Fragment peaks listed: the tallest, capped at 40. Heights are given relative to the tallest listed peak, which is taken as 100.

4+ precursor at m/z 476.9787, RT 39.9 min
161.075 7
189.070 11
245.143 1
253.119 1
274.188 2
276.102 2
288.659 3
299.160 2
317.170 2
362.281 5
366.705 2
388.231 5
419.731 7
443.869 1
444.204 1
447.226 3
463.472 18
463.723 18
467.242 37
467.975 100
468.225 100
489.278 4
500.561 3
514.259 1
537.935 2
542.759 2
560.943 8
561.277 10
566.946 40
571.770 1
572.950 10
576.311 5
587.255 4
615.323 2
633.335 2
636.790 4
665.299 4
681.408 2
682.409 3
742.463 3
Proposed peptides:
1) GMSADFQHAVEVGSTNVR	strong, 90%
Mods: none
Molecular formula: C79H125N25O28S
Calculated mass: 1903.8847 Da
Source protein: Pyridoxal phosphate homeostasis protein (PLPBP, O94903)
Residues: 224-241
Observed mass: 1903.886 Da
Residues the ladder does not order: G1-M2, A4-E11, V17-R18
Peak labels: 161.08 = a2 | 189.07 = b2 | 245.14 = y4 2+ | 274.19 = y2 | 276.10 = b3 | 288.66 = y5 2+ | 317.17 = y6 2+ | 366.71 = y7 2+ | 388.23 = y3 | 489.28 = y4 | 572.95 = y16 3+ | 576.31 = y5 | 587.26 = b11 2+ | 615.32 = y6-H2O | 633.34 = y6 | 636.79 = b12 2+ | 665.30 = b13 2+

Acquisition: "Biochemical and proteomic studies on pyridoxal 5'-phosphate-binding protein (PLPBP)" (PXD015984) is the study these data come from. This one is from Homo sapiens. Structural study of the conserved pyridoxal 5'-phosphate-binding protein (PLPBP, PROSC) using cross-linking mass spectrometry. The protein was cross-linked with DSSO at two ratios, and the dimer and monomer forms were analysed by EThcD or MS3-based acquisition. Recorded for this sample: treatment: DSSO cross-linking. The protein sample was treated with trypsin for digestion. Fragmentation was carried out by CID, with Orbitrap Fusion ETD as the instrument.